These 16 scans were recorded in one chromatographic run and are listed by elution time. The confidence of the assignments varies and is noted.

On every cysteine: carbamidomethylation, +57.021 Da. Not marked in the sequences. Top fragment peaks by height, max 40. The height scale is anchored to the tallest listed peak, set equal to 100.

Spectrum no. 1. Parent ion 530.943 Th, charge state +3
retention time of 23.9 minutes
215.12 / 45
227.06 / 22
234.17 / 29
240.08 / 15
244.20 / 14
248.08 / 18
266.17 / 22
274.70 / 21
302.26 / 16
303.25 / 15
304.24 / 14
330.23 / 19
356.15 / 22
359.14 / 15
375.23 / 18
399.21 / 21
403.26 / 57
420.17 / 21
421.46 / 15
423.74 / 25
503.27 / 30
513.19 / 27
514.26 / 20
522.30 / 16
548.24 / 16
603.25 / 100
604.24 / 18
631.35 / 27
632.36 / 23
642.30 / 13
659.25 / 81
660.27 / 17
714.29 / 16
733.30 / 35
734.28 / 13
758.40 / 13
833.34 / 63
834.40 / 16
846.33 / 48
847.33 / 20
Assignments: 248.08 y2+ +TK, 603.25 y5+ +PEE, 302.26 y5++, 833.34 y7+ +TE, 403.26 b3+ +RFV, 266.17 b4++ +Q, 659.25 b5+ +Q, 330.23 b5++, 758.40 b6+ +V, 359.14 y3-H2O+, 642.30 b5-NH3+, 375.23 a3+, 503.27 a4+, 631.35 a5+, 604.24 y5+ iso1, 660.27 b5+ iso1, 834.40 y7+ iso1
Leading candidate: RFVQQVTEPEETK 99%
Calculated monoisotopic mass: 1589.8049 Da; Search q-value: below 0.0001; Protein: Methionine import ATP-binding protein MetN (metN, O32169); Residues whose order the peaks leave open: R1-V3, T7-E8, P9-E11, T12-K13

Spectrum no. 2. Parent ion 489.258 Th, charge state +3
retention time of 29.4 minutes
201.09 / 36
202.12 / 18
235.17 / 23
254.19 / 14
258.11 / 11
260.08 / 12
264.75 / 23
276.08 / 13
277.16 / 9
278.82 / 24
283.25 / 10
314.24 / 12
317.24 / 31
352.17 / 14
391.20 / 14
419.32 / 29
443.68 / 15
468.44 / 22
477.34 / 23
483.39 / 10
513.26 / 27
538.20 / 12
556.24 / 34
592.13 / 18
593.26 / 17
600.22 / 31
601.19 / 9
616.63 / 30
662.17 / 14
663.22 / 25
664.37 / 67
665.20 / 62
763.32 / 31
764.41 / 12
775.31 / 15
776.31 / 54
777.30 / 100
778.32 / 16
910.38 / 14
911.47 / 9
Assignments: 260.08 y2+ +LK, 317.24 y3+ +G, 513.26 y5+ +PV, 600.22 y6+ +S, 763.32 y7+ +Y, 910.38 y8+ +F, 616.63 y11++ +PSH, 443.68 y12+++ +P, 235.17 b2+ +HP, 419.32 b4+ +PS, 556.24 b5+ +H, 278.82 b5++, 352.17 b6++ +F, 477.34 b8++ +YS, 538.20 b5-H2O+, 468.44 b8-H2O++, 391.20 a4+, 483.39 precursor-H2O+++, 601.19 y6+ iso1, 764.41 y7+ iso1, 911.47 y8+ iso1
Leading candidate: HPPSHFYSPVGLK 99%
Calculated monoisotopic mass: 1464.7514 Da; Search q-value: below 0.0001; Protein: Probable xanthine dehydrogenase subunit A (pucA, O32147); Residues whose order the peaks leave open: P3-S4, P9-V10, L12-K13

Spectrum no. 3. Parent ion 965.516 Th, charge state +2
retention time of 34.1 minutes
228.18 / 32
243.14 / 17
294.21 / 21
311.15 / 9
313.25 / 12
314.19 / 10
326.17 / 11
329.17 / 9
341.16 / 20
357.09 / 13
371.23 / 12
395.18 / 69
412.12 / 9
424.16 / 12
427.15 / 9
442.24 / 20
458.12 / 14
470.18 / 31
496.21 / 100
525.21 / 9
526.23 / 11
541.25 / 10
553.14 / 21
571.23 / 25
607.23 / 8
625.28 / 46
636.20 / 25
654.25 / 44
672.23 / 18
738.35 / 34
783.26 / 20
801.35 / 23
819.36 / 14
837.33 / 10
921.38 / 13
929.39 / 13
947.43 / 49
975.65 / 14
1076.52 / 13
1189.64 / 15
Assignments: 1076.52 y11+, 1189.64 y12+ +L, 371.23 b3+ +LKE, 442.24 b4+ +A, 571.23 b5+ +E, 625.28 y6-H2O+, 424.16 b4-H2O+, 837.33 b8-NH3+
Leading candidate: LKEAEGLLTSGTSGPSINR 90%
Calculated monoisotopic mass: 1929.0167 Da; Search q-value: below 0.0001; Protein: Probable 2-ketogluconate reductase (yvcT, O32264); Residues whose order the peaks leave open: L1-E3, G6-L7, T9-R19

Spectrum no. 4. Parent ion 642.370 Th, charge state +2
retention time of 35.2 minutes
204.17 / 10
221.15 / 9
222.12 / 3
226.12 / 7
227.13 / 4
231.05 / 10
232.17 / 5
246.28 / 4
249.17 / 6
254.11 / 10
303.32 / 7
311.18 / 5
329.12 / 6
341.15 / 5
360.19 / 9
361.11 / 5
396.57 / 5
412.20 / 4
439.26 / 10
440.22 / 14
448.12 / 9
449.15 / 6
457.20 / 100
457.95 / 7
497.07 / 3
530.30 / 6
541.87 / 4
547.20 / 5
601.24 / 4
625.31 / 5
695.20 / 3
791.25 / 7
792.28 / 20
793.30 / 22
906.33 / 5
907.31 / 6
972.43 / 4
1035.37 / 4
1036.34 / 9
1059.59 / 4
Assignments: 246.28 y2+ +VK, 360.19 y3+ +N, 530.30 y5+ +AV, 601.24 y6+ +A
Leading candidate: ALQEQLAAVNVK 90%
Calculated monoisotopic mass: 1282.7245 Da; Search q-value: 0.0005; Protein: Probable metallo-hydrolase YqjP (yqjP, P54553); Residues whose order the peaks leave open: A1-L6, A8-V9, V11-K12

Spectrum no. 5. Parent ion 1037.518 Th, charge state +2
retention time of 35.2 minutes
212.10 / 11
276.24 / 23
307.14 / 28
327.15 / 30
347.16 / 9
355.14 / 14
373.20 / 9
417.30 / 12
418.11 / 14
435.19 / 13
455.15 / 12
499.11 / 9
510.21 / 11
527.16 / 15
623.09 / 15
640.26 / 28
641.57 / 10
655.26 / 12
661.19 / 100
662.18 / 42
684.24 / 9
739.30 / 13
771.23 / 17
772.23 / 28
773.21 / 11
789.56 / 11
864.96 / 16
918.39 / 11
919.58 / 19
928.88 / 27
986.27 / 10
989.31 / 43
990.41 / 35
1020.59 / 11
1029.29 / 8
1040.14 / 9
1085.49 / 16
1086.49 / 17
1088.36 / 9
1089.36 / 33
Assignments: 307.14 y2+ +CK, 435.19 y3+ +Q, 661.19 y5+ +PE, 918.39 y7+ +EQ, 989.31 y8+ +A, 1088.36 y9+ +V, 347.16 b3+ +AFK, 1085.49 b10+, 418.11 y3-NH3+, 771.23 y6-H2O+, 772.23 y6-NH3+, 655.26 b6-H2O+, 662.18 y5+ iso1, 773.21 y6-NH3+ iso1
Leading candidate: AFKPNDSILVAEQPEQCK 99%
Calculated monoisotopic mass: 2073.0201 Da; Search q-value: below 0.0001; Protein: Uncharacterized protein YyaL (yyaL, P37512); Residues whose order the peaks leave open: A1-K3, P4-L9, E12-Q13, P14-E15, C17-K18

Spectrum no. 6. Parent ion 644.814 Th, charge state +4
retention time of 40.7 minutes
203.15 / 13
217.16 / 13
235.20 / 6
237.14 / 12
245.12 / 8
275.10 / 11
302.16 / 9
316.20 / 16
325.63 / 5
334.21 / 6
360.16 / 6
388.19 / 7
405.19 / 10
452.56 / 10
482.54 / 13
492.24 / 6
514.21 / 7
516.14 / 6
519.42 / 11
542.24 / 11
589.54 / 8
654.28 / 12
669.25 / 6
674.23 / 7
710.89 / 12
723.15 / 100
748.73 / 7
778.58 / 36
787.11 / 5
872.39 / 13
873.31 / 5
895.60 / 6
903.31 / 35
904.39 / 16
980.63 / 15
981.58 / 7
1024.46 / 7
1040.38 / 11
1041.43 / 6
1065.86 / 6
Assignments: 669.25 y5+, 903.31 y7+ +PH, 452.56 y7++, 1040.38 y8+ +H, 589.54 y9++ +H, 723.15 y12++ +PGL, 482.54 y12+++, 787.11 y13++ +Q, 872.39 y15++ +GL, 980.63 y17++ +GC, 654.28 y17+++, 710.89 y19+++ +GL, 203.15 b2+ +TT, 334.21 b3+ +M, 316.20 b3-H2O+, 904.39 y7+ iso1, 1041.43 y8+ iso1
Leading candidate: TTMLGLGCGLQPGLHHPHMTFDR 99%
Calculated monoisotopic mass: 2575.2246 Da; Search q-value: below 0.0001; Protein: Amidohydrolase AmhX (amhX, P54983); Residues whose order the peaks leave open: G5-L6, G7-C8, G9-L10, P12-L14, P17-H18, M19-R23

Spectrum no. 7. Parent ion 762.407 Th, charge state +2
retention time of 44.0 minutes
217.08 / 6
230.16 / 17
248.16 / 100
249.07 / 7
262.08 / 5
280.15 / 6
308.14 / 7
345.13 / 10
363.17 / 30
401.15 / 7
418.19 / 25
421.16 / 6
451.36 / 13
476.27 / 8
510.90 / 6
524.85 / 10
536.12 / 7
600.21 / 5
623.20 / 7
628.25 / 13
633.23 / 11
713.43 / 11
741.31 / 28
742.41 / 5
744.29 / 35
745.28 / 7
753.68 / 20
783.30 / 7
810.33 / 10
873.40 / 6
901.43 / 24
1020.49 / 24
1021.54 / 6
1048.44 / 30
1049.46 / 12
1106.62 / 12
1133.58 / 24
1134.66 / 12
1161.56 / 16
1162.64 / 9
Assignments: 248.16 y2+ +TK, 363.17 y3+ +D, 476.27 y4+ +I, 623.20 y5+ +F, 783.30 y6+ +C, 1106.62 y9+ +PII, 262.08 b2+ +FN, 418.19 b3+ +R, 628.25 b5+ +PI, 741.31 b6+ +I, 901.43 b7+ +C, 451.36 b7++, 1048.44 b8+ +F, 524.85 b8++, 1161.56 b9+ +I, 230.16 y2-H2O+, 345.13 y3-H2O+, 401.15 b3-NH3+, 600.21 a5+, 713.43 a6+, 873.40 a7+, 1020.49 a8+, 1133.58 a9+, 753.68 precursor-H2O++, 742.41 b6+ iso1, 1049.46 b8+ iso1, 1162.64 b9+ iso1
Leading candidate: FNRPIICFIDTK 99%
Calculated monoisotopic mass: 1522.7966 Da; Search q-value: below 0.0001; Protein: Acetyl-coenzyme A carboxylase carboxyl transferase subunit alpha (accA, O34847); Residues whose order the peaks leave open: F1-N2, P4-I5, T11-K12

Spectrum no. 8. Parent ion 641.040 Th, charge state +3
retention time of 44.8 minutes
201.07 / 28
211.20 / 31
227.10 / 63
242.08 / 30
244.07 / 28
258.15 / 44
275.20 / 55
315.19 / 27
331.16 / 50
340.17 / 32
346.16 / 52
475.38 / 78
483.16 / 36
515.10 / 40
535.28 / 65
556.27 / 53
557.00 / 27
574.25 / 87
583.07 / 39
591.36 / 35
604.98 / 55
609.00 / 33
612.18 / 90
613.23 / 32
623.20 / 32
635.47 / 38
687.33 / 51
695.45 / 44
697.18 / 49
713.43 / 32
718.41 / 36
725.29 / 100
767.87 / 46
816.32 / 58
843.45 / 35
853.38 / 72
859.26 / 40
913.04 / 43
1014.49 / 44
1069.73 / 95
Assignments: 1014.49 y10+, 556.27 y11++ +P, 604.98 y12++ +P, 201.07 b2+ +TV, 713.43 b7+
Leading candidate: TVKPVTSPPPSGSLEALLK 60%

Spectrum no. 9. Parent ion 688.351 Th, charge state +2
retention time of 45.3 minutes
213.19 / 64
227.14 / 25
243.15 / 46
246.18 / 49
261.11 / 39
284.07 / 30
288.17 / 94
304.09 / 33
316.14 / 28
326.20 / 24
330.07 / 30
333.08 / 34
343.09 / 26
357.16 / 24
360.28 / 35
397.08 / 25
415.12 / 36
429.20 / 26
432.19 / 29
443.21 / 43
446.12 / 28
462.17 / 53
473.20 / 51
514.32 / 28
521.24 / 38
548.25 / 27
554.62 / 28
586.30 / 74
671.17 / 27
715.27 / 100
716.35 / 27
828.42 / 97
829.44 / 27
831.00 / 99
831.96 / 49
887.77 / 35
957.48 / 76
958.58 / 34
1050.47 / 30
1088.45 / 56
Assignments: 246.18 y2+ +AR, 360.28 y3+ +N, 473.20 y4+ +L, 586.30 y5+ +L, 715.27 y6+ +E, 828.42 y7+ +L, 415.12 y7++, 957.48 y8+ +E, 1088.45 y9+ +M, 288.17 b3+ +TGE, 548.25 b5+ +ME, 343.09 y3-NH3+, 716.35 y6+ iso1, 829.44 y7+ iso1, 958.58 y8+ iso1
Leading candidate: TGEMELELLNAR 99%
Calculated monoisotopic mass: 1374.6813 Da; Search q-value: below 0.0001; Protein: Putative acyl-CoA dehydrogenase YdbM (ydbM, P96608); Residues whose order the peaks leave open: T1-E3, A11-R12

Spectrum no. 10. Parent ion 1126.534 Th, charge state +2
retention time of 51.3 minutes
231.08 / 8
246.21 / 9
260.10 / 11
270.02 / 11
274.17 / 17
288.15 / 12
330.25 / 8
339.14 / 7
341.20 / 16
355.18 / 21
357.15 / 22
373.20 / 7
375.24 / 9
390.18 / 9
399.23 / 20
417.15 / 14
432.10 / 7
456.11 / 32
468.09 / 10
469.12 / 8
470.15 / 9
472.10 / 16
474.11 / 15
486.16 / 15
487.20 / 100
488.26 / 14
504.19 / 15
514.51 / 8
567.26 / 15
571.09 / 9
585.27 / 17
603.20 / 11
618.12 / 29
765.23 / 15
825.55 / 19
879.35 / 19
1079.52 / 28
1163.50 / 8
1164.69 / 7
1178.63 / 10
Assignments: 390.18 y3+ +NEK, 487.20 y4+ +P, 618.12 y5+ +M, 765.23 y6+ +F, 879.35 y7+ +N, 1079.52 y9+ +SL, 1178.63 y10+ +V, 825.55 y15++, 474.11 b4+, 603.20 b5+ +E, 470.15 y4-NH3+, 355.18 b3-H2O+, 456.11 b4-H2O+, 585.27 b5-H2O+, 488.26 y4+ iso1
Leading candidate: VSWTEPTGTDVSLNFMPNEK 99%
Calculated monoisotopic mass: 2251.0467 Da; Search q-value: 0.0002; Protein: Phenolic acid decarboxylase PadC (padC, O07006); Residues whose order the peaks leave open: V1-T4, P6-D10, S12-L13, N18-K20

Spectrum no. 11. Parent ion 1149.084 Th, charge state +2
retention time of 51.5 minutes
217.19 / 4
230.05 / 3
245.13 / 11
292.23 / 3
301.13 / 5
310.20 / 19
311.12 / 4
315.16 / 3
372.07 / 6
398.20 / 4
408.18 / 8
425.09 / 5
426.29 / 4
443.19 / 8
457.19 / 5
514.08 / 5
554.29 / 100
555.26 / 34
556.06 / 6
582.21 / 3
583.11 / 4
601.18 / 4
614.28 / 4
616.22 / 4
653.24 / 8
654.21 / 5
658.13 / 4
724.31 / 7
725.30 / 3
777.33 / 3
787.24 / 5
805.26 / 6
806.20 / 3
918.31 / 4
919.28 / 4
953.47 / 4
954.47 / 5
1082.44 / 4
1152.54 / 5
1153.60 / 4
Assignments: 310.20 y2+ +YK, 457.19 y3+ +F, 554.29 y4+ +P, 653.24 y5+ +V, 724.31 y6+ +A, 953.47 y8+ +TQ, 1152.54 y10+ +AQ, 443.19 b6+, 514.08 b7+ +A, 601.18 b8+ +S, 658.13 b9+ +G, 805.26 b10+ +F, 918.31 b11+ +I, 425.09 b6-H2O+, 583.11 b8-H2O+, 787.24 b10-H2O+, 301.13 a4+, 777.33 a10+, 555.26 y4+ iso1, 725.30 y6+ iso1, 806.20 b10+ iso1, 1153.60 y10+ iso1
Leading candidate: AAADGGASGFILNAQTQAVPFYK 99%
Calculated monoisotopic mass: 2296.1488 Da; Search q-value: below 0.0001; Protein: Uncharacterized N-acetyltransferase YjcF (yjcF, O31628); Residues whose order the peaks leave open: A1-G6, L12-N13, A14-Q15, T16-Q17, Y22-K23

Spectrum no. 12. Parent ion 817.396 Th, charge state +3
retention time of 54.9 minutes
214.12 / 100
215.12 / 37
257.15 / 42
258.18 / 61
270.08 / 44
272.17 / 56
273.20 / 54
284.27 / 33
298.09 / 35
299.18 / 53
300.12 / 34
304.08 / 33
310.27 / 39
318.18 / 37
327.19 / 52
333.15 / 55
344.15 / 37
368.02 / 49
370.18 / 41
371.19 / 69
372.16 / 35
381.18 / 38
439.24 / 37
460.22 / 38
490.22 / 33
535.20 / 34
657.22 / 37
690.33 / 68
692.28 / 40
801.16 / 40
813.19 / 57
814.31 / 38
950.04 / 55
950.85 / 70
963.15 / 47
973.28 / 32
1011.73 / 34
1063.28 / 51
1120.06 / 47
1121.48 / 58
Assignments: 333.15 y2+ +WK, 813.19 y6+, 973.28 y7+ +C, 214.12 b3+ +GGV, 327.19 b4+ +L, 535.20 b12++, 814.31 y6+ iso1
Leading candidate: GGVLAEGIVSGQYVFCPMHDWK 90%
Calculated monoisotopic mass: 2449.1559 Da; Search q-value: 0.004; Protein: Assimilatory nitrite reductase [NAD(P)H] small subunit (nasE, P42436); Residues whose order the peaks leave open: G1-V3, A5-Q12, Y13-F15, P17-D20, W21-K22

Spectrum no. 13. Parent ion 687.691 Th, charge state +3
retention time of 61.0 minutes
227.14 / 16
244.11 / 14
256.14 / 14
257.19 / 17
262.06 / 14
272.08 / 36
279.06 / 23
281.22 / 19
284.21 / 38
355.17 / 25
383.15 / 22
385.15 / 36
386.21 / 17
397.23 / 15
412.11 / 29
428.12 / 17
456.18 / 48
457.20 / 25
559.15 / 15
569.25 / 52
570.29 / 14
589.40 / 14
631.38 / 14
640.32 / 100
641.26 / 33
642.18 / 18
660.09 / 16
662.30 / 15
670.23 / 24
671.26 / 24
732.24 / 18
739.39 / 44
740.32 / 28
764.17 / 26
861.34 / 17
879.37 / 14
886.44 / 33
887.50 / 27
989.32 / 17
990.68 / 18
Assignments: 272.08 y2+ +PR, 385.15 y3+ +L, 456.18 y4+ +A, 569.25 y5+ +L, 640.32 y6+ +A, 739.39 y7+ +V, 886.44 y8+ +F, 279.06 b2+ +MM(ox), 764.17 b7+, 570.29 y5+ iso1, 641.26 y6+ iso1
Leading candidate: MM(ox)ISEGVGPEQFVALALPR 65%; or M(ox)MISEGVGPEQFVALALPR 35%
These differ only in where the modification sits.
Protein: Dimodular nonribosomal peptide synthase (dhbF, P45745)

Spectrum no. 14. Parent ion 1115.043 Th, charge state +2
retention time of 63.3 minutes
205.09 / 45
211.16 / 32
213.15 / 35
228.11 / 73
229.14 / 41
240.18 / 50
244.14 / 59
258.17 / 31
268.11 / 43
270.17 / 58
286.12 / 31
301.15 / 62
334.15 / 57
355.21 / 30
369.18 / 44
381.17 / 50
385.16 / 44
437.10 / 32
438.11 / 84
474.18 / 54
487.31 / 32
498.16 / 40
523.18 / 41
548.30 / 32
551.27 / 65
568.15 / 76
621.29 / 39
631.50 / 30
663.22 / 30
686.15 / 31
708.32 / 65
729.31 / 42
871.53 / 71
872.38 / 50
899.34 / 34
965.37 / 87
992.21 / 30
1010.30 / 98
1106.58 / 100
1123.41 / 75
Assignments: 474.18 y4+, 621.29 y5+ +F, 708.32 y6+ +S, 205.09 b2+ +GF, 334.15 b3+ +E, 385.16 y3-H2O+
Leading candidate: GFEVTGIDLSEEMLSFAQQK 90%
Calculated monoisotopic mass: 2228.0671 Da; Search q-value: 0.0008; Protein: Putative methyltransferase YqeM (yqeM, P54458); Residues whose order the peaks leave open: G1-F2, V4-L14, A17-K20

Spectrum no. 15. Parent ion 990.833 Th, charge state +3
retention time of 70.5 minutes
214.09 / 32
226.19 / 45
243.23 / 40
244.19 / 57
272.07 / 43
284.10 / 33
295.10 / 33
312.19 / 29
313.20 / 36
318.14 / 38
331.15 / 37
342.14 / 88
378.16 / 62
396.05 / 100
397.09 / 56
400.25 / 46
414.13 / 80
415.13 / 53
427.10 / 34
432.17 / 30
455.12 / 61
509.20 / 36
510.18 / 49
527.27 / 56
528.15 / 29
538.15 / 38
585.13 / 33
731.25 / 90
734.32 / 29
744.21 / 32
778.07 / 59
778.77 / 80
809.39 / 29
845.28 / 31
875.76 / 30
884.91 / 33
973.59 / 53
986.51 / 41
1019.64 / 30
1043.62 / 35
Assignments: 272.07 y2+ +PR, 400.25 y3+ +K, 986.51 y8+, 734.32 y19+++, 809.39 y21+++ +PE, 244.19 b2+ +EN, 331.15 b3+ +S, 432.17 b4+ +T, 414.13 b4-H2O+, 527.27 b5-H2O+
Leading candidate: ENSTLPEDITVSLDVIEEELTQDKPR 90%
Calculated monoisotopic mass: 2969.4717 Da; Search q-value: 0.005; Protein: Uncharacterized HTH-type transcriptional regulator YerO (yerO, O31500); Residues whose order the peaks leave open: E1-N2, P6-E7, D8-E18, E19-D23, P25-R26

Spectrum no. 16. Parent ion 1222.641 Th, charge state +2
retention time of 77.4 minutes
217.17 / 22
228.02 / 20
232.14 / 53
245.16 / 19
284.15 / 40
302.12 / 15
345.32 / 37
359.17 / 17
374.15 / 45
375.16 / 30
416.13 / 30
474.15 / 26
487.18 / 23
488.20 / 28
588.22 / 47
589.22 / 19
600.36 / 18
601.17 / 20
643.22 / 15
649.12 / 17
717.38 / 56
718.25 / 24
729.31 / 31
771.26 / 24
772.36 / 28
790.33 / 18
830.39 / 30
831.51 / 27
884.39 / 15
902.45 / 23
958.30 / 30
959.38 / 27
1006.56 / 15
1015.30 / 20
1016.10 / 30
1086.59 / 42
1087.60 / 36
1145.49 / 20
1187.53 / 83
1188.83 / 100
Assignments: 232.14 y2+ +GR, 345.32 y3+ +L, 474.15 y4+ +E, 588.22 y5+ +N, 717.38 y6+ +E, 830.39 y7+ +I, 958.30 y8+ +Q, 1086.59 y9+ +Q, 1187.53 y10+ +T, 302.12 b3+ +TSL, 416.13 b4+ +N, 902.45 b8+, 284.15 b3-H2O+, 643.22 b6-NH3+, 771.26 b7-H2O+, 772.36 b7-NH3+, 884.39 b8-H2O+, 589.22 y5+ iso1, 718.25 y6+ iso1
Leading candidate: TSLNPFELLELTQQIENELGR 99%
Calculated monoisotopic mass: 2443.2595 Da; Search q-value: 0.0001; Protein: 2-amino-4-hydroxy-6-hydroxymethyldihydropteridine pyrophosphokinase (folK, P29252); Residues whose order the peaks leave open: T1-L3, P5-L8, L9-L11, G20-R21

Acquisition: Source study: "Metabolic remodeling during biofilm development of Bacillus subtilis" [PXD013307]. The material is from Bacillus subtilis subsp. subtilis NCIB 3610 = ATCC 6051 = DSM 10. Recorded for this sample: strain: NCIB 3610; material: pellicle biofilm cells; time: 32 h. The peptides come from proteins digested with trypsin. Ions fragmented via HCD. Fragment tolerance: 0.5 m/z.